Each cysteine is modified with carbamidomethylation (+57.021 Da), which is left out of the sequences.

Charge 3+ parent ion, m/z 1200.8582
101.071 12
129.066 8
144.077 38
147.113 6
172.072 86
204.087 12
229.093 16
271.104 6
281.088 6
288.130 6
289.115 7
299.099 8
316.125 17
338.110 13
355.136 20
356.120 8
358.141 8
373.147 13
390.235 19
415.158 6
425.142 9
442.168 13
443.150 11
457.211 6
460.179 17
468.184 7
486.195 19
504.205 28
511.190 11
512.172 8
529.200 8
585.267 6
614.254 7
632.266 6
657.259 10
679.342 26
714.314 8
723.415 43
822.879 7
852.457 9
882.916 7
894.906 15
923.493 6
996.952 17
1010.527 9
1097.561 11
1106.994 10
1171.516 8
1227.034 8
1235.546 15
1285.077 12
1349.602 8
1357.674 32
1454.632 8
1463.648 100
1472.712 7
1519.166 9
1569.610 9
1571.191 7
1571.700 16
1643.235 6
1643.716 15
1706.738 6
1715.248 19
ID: [Carbamyl]-QGSGSSQPMEVQEGYGFGSGDDPYSSAEPHVSGVK
Match probability: 99%
Not ruled out: none
PTMs: carbamylation on the N-terminus | Theoretical neutral mass: 3599.5383 Da | Precursor mass error: +4.0 ppm | Precursor neutral mass: 3599.553 Da
Fragment annotation: 147.113 is y1, 390.235 is y4, 723.415 is y7, 852.457 is y8, 923.493 is y9, 1010.527 is y10, 1097.561 is y11, 1357.674 is y13, 679.342 is y13²⁺, 1472.712 is y14, 822.879 is y16²⁺, 894.906 is y18²⁺, 996.952 is y20²⁺, 1106.994 is y22²⁺, 1171.516 is y23²⁺, 1235.546 is y24²⁺, 1285.077 is y25²⁺, 1349.602 is y26²⁺, 1463.648 is y28²⁺, 1571.191 is y30²⁺, 1715.248 is y34²⁺, 172.072 is b1, 229.093 is b2, 316.125 is b3, 373.147 is b4, 460.179 is b5, 1227.034 is y24-NH3²⁺, 1454.632 is y28-H2O²⁺, 1519.166 is y29-NH3²⁺, 1706.738 is y34-NH3²⁺, 299.099 is b3-NH3, 355.136 is b4-H2O, 356.120 is b4-NH3, 442.168 is b5-H2O, 443.150 is b5-NH3, 529.200 is b6-H2O, 657.259 is b7-H2O, 144.077 is a1, 288.130 is a3, 289.115 is internal GSGS, 358.141 is internal PME, 457.211 is internal PMEV, 585.267 is internal PMEVQ, 714.314 is internal PMEVQE, 101.071 is imm(Q), 1571.700 is y30²⁺ 13C

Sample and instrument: Organism: Homo sapiens. Sample details: material: cells; strain: 143B.TK- and its rho0 derivative (mixed); method: SILAC labelling, Q Exactive; silac mix: rho0 cells versus parental 143B.TK- cells. For digestion, trypsin was used. Tandem mass spectra were obtained by HCD.